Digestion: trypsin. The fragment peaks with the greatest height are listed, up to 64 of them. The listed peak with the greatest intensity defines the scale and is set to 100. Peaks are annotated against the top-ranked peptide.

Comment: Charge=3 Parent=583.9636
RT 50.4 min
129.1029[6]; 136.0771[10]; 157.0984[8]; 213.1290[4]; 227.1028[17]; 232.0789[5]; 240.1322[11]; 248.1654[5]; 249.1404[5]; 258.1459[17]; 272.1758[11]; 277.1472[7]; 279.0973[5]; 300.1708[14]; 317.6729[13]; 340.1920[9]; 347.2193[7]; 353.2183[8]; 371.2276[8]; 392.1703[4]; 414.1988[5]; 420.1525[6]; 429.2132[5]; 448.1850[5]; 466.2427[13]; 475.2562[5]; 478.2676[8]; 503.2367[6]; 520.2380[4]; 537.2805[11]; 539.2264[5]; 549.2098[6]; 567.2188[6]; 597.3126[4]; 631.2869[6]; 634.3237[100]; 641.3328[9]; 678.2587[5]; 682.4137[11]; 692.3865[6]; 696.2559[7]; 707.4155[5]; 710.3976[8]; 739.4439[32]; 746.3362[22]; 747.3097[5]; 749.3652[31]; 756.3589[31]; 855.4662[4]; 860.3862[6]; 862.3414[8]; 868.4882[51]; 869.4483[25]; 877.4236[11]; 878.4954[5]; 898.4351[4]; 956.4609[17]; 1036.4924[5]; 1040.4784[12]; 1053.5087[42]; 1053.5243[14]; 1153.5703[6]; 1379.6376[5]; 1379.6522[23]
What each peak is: {"466.2427": "y3", "537.2805": "y4", "634.3237": "y5", "317.6729": "y5²⁺", "749.3652": "y6", "877.4236": "y7", "1040.4784": "y8", "1153.5703": "y9", "1379.6522": "y11", "157.0984": "b2", "258.1459": "b3", "371.2276": "b4", "597.3126": "b6", "710.3976": "b7", "860.3862": "y7-NH3", "240.1322": "b3-H2O", "353.2183": "b4-H2O", "692.3865": "b7-H2O", "855.4662": "b8-H2O", "129.1029": "a2", "682.4137": "a7", "227.1028": "int(PE)", "746.3362": "int(PELYQD)", "136.0771": "Imm-Y"}
Peptide call: GVTLPELYQDPAYQR
Estimated probability: 99%
Also possible: none in contention
Modifications: none
Calculated mass: 1748.8733 Da
Matched intensity: 47%
Backbone bonds with an ion: 10 of 14
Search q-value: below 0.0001
Neutral mass: 1748.869 Da
Another precursor seems to contribute: TSAC(cam)FEPSLDYMVTK/3 at m/z 583.60, with y4 478.2676, y5 641.3328, y6 756.3589, y7 869.4483